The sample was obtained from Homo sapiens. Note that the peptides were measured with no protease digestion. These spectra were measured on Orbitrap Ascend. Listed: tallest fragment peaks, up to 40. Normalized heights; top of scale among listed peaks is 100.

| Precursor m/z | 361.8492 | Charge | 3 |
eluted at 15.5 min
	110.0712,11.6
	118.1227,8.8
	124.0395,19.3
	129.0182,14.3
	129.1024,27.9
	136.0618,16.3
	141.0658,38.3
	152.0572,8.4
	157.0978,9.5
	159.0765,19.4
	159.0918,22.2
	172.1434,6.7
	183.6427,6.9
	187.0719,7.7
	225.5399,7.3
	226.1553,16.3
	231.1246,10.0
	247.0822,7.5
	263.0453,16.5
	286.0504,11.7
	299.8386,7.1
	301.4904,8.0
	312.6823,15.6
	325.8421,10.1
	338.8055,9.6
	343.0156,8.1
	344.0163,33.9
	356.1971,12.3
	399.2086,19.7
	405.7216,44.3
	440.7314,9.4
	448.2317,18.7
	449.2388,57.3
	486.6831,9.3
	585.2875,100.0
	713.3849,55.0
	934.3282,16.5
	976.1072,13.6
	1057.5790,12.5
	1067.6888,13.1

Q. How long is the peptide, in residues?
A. Number of residues: 9.

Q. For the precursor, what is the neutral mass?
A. Neutral mass: 1082.526 Da; formula: (m/z − 1.00728) × 3.

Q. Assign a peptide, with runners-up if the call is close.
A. GESPKHRSW (prob. 99%)

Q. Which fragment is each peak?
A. immonium H at 110.0712; a2 at 159.0765; immonium W at 159.0918; b2 at 187.0719; internal PK at 226.1553; y6²⁺ at 405.7216; y7-NH3²⁺ at 440.7314; y3 at 448.2317; y7²⁺ at 449.2388; y4 at 585.2875; y5 at 713.3849

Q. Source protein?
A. Kelch domain-containing protein 1 (KLHDC1, Q8N7A1), residues 242 to 250.

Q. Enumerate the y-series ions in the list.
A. y3, y4, y5, y6 and y7.